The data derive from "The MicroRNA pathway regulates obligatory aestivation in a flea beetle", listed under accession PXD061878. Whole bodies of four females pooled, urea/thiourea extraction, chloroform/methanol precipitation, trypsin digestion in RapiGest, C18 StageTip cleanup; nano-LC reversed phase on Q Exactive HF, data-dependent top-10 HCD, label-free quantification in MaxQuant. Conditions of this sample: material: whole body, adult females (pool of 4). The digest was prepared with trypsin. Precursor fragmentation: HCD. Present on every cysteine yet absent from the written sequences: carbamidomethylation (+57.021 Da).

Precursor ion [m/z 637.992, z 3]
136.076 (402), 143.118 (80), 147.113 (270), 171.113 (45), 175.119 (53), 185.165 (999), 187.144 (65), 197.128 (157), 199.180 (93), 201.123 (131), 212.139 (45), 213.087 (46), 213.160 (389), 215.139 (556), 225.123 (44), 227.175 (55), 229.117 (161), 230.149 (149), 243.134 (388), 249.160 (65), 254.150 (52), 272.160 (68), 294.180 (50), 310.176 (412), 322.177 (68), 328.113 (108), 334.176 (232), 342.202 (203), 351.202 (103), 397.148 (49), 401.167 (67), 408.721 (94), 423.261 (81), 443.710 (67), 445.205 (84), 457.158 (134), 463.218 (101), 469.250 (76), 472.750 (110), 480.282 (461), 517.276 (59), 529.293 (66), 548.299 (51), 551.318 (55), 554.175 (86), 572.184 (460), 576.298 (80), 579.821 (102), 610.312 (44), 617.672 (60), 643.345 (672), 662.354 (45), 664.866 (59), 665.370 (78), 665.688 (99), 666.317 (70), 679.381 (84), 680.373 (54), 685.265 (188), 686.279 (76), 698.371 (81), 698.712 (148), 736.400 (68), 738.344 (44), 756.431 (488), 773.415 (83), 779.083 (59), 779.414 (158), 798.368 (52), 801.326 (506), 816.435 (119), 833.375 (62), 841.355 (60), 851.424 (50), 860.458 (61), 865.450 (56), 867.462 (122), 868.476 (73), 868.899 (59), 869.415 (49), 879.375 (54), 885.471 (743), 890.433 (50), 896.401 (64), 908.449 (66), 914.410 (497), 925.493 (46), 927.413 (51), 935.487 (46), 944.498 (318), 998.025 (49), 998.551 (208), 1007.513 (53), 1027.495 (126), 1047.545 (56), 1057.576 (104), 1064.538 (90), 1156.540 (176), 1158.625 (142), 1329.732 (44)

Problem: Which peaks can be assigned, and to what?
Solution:
* 147.113 = y(1) +K
* 310.176 = y(2) +Y
* 423.261 = y(3) +L
* 480.282 = y(4) +G
* 643.345 = y(5) +Y
* 322.177 = y(5)(2+)
* 756.431 = y(6) +I
* 885.471 = y(7) +E
* 998.551 = y(8) +L
* 230.149 = b(2) +TK
* 801.326 = b(7)
* 401.167 = b(7)(2+)
* 914.410 = b(8) +L
* 1027.495 = b(9) +L
* 1156.540 = b(10) +E
* 867.462 = y(7)-H2O
* 212.139 = b(2)-H2O
* 896.401 = b(8)-H2O
* 328.113 = int(PDD)
* 334.176 = int(IYG)
* 457.158 = int(PDDE)
* 463.218 = int(EIYG)
* 572.184 = int(PDDED)
* 685.265 = int(PDDEDL)
* 136.076 = Y immonium

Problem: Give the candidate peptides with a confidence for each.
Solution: TKPDDEDLLEIYGLYK - secure
Likely interfering peptide: LVEIVGSHDLGVGITLGAHQSIGFK, 4+, precursor 637.60. Ions: b(2) 213.160, y(2) 294.180, b(3) 342.202, y(3) 351.202, y(5) 551.318, y(6) 679.381, y(7) 816.435, y(9) 944.498, y(10) 1057.576, y(11) 1158.625